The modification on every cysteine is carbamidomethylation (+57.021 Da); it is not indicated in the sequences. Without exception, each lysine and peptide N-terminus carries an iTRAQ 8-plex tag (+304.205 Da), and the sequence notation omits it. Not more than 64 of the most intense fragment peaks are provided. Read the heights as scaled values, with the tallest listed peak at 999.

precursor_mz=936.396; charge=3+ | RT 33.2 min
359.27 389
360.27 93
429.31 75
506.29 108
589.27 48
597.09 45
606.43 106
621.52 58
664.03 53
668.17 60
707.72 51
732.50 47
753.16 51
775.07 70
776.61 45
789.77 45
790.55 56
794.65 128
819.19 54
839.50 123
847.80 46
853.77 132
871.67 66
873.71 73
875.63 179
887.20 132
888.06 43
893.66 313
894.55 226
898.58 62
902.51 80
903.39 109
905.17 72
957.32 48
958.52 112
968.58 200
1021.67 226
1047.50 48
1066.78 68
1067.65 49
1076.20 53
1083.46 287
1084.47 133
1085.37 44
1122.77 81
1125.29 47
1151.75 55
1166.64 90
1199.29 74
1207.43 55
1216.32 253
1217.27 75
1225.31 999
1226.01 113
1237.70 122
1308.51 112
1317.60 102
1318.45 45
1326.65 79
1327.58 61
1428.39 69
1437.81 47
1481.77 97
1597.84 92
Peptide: SVDTSVQTDDEDQDEW[Dioxidation]DM[Oxidation]PSR - probable, 85%
Mods: dioxidation on W16 and oxidation on M18; Molecular formula: C105[13C]7H171N30[15N]O51S; Explained intensity: 62%; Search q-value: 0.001; From protein: Protein piccolo (Pclo, Q9JKS6)
Interpreted peaks:
y3+	359.27
y3+ isotope	360.27
y4+	506.29
b3+	606.43
y10++	664.03
b11-H2O++	732.50
b5+	794.65
y6+	839.50
b6-H2O+	875.63
b6+	893.66
b6+ isotope	894.55
y7+	968.58
b7+	1021.67
y8+	1083.46
y8+ isotope	1084.47
b8+	1122.77
b17++	1151.75
b18-H2O++	1216.32
b18++	1225.31
b9+	1237.70
y10-H2O+ or b20-H2O++	1308.51
y10+	1326.65
y10+ isotope	1327.58
b11+	1481.77

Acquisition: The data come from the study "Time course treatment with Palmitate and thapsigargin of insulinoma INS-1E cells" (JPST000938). The sample derives from Rattus rattus. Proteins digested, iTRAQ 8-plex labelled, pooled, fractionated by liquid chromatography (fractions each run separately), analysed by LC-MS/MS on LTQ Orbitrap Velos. Sample conditions: material: INS-1E insulinoma cells; strain: INS-1E. Proteins were proteolysed with trypsin. Recorded with CID fragmentation (instrument: LTQ Orbitrap Velos). Fragment m/z values are accurate only to about 0.5.